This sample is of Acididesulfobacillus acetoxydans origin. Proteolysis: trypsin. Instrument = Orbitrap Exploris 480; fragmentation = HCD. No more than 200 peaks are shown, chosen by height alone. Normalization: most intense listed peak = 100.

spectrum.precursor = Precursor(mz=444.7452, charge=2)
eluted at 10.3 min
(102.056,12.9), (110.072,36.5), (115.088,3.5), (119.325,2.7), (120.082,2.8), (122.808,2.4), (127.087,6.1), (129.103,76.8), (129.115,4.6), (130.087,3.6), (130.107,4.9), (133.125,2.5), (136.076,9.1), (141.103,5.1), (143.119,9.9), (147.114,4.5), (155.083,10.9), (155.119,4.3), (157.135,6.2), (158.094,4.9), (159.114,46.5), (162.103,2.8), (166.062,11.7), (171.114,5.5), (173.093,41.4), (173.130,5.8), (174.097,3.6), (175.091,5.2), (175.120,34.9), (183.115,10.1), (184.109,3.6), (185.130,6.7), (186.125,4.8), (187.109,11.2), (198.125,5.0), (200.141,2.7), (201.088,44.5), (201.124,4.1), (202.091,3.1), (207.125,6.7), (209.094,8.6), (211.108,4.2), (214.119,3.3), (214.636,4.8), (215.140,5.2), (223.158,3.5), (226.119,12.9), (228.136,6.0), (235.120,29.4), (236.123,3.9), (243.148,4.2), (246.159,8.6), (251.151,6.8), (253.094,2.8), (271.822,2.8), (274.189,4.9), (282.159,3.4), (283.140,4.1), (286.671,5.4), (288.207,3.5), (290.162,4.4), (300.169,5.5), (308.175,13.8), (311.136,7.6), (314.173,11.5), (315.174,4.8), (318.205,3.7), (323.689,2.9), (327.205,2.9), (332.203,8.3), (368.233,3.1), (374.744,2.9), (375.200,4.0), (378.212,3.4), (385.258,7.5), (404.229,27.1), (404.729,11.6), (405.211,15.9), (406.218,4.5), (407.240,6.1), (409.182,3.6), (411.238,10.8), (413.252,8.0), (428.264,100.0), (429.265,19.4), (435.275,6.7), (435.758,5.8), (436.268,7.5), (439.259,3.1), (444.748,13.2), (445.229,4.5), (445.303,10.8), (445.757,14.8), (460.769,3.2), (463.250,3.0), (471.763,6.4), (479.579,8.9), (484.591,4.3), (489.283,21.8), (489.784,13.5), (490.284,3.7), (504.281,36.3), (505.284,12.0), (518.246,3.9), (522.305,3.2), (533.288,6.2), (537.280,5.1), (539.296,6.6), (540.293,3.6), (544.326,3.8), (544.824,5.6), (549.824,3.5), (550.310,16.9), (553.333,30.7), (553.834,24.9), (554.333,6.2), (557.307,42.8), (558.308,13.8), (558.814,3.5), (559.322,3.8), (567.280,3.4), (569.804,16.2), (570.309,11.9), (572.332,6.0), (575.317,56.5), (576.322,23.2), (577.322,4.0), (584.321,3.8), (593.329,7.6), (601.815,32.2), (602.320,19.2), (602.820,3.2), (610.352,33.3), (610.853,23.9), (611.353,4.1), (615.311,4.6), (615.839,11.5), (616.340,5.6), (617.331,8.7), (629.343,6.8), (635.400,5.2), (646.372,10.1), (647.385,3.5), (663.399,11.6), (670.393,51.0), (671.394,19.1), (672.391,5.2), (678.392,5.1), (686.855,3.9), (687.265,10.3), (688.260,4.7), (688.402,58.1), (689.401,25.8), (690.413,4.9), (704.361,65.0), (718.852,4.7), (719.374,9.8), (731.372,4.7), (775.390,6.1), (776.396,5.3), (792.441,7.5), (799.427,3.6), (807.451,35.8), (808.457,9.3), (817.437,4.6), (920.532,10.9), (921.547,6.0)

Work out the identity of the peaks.
y1 at 175.120, y3 at 405.211, y4 at 504.281, y5 at 575.317, y6 at 688.402, b2 at 201.088, b3 at 314.173, y1-NH3 at 158.094, y5-H2O at 557.307, y6-H2O at 670.393, a2 at 173.093, parent++ at 444.748, imm E at 102.056, imm R at 129.115, a2 13C at 174.097, b2 13C at 202.091, b3 13C at 315.174, y3 13C at 406.218, y4 13C at 505.284, y5-H2O 13C at 558.308, y5 13C at 576.322, y5 13C2 at 577.322, y6-H2O 13C at 671.394, y6-H2O 13C2 at 672.391, y6 13C at 689.401

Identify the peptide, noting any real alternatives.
{"AELAVTER": "99%"}
Likely interfering peptide: INKGLHIEPGVR/3 at m/z 444.93, with b2 at 228.136, y2 at 274.189, b4 at 413.252, y4 at 428.264, b6 at 663.399, y7 at 807.451, y8 at 920.532